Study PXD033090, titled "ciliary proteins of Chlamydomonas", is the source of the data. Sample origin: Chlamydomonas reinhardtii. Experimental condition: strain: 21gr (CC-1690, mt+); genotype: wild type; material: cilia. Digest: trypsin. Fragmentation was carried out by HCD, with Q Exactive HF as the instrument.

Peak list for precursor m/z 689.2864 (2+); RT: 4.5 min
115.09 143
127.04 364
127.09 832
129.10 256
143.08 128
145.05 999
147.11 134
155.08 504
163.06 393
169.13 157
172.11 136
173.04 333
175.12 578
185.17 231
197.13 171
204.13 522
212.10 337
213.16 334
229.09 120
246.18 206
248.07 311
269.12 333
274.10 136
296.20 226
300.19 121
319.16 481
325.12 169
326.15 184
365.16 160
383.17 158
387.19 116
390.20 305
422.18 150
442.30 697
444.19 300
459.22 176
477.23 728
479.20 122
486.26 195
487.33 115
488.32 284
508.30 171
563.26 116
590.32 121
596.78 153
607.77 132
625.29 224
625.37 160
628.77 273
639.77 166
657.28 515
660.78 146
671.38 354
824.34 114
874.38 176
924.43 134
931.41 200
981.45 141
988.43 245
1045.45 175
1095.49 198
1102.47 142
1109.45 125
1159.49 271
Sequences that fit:
1) GPGGGGGGGGGM[+15.9949]SGPM[+15.9949]R, 98%
Modified residues: oxidation on M12 and oxidation on M16
Formula: C51H84N20O21S2
Intensity explained: 29%
Backbone bonds with an ion: 8 of 16
Protein match: Dynein regulatory complex protein 1 (DRC1, P0DL09)
Location: 593-609
Species: Chlamydomonas reinhardtii
Order taken from the database: G1-P2, G10-M12, S13-M16
Identified fragments: 127.09 -> a2, 155.08 -> b2, 175.12 -> y1, 212.10 -> b3, 229.09 -> GGGG internal, 269.12 -> b4, 326.15 -> b5, 365.16 -> b6-H2O, 383.17 -> b6, 422.18 -> b7-H2O, 479.20 -> b8-H2O, 563.26 -> y5, 824.34 -> y8, 874.38 -> y10-CH4SO, 988.43 -> y12-CH4SO, 1045.45 -> y13-CH4SO, 1102.47 -> y14-CH4SO, 1109.45 -> y13, 1159.49 -> y15-CH4SO